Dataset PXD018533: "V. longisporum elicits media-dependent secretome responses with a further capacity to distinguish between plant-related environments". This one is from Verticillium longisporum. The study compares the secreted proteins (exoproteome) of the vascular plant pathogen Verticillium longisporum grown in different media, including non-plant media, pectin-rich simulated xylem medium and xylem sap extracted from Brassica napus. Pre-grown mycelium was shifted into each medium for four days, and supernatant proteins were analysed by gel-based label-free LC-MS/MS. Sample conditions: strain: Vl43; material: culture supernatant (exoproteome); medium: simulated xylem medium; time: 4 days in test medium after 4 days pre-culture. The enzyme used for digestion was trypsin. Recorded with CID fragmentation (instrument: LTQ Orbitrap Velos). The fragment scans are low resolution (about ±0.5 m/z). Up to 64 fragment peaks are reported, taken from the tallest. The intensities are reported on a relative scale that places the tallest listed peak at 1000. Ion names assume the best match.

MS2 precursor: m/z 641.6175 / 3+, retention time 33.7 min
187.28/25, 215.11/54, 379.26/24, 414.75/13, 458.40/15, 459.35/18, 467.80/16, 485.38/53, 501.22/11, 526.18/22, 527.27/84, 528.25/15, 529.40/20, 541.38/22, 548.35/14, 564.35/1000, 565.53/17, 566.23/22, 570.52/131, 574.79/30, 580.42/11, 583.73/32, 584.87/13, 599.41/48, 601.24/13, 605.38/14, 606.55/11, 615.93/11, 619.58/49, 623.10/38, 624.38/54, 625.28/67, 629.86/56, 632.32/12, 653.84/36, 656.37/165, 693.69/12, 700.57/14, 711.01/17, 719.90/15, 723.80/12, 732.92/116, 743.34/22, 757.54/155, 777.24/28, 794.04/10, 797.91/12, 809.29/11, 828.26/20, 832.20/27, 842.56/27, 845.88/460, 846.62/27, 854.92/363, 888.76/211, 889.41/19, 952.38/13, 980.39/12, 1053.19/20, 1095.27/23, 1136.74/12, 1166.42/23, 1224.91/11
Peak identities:
- 485.38: y4
- 599.41: y5 +N
- 656.37: y6 +G
- 757.54: y7 +T
- 379.26: y7++
- 624.38: y12++
- 732.92: y14++ +C[Carbamidomethyl]G
- 854.92: y16++ +PF
- 215.11: b2 +DV
- 1095.27: b10
- 1166.42: b11 +A
- 583.73: b11++
- 888.76: b17++
- 845.88: y16-H2O++
- 574.79: b11-H2O++
- 625.28: b12-H2O++
- 653.84: b13-H2O++
- 187.28: a2
Candidates, best first:
1. DVPFC[Carbamidomethyl]GGDC[Carbamidomethyl]SATGNPQLK 0.99
Chemical formula: C79H123N23O29S2
Error: +0.4 ppm
Share of listed intensity explained: 49%
Bond coverage: 9 of 17
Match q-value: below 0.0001
Order not fixed by the main ion series: D1-V2, P3-F4, C5-G6, G7-S10, P15-L17